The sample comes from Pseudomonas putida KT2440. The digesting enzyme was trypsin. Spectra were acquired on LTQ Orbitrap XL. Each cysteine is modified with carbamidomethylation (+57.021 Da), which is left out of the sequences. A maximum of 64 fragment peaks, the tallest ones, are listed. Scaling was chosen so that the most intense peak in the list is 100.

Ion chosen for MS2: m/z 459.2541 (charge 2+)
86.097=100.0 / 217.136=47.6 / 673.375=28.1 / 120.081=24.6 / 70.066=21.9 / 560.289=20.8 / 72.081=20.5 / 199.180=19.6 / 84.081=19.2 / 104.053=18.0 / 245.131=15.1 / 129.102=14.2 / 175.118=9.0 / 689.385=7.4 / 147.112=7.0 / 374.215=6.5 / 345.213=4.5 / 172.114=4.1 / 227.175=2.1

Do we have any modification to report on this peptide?
Nope.

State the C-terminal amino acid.
R, that is, arginine.

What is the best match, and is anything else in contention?
MLLWQAR
How sure: 0.95

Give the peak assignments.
{"86.097": "immonium L/I", "104.053": "immonium M", "175.118": "y1", "199.180": "internal LL-CO", "217.136": "a2", "227.175": "internal LL", "245.131": "b2", "374.215": "y3", "560.289": "y4", "673.375": "y5"}